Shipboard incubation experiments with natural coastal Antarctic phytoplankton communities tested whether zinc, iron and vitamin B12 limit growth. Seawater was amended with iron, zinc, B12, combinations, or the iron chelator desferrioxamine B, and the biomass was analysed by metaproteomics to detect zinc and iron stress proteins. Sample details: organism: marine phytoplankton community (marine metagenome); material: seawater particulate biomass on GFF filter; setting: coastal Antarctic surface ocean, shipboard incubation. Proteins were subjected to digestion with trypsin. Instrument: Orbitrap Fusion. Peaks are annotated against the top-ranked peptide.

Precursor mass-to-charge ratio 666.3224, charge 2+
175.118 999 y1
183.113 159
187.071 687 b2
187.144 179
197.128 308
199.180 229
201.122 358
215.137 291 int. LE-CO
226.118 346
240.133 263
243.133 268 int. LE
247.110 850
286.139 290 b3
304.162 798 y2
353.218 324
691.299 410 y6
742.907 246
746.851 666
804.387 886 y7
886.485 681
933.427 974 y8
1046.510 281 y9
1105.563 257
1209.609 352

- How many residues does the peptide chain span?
  It contains 12 residues.

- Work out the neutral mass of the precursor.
  Computed: 1330.630 Da. Method: (m/z − 1.00728) × 2.

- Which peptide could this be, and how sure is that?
  EGVLELNASDER, 99%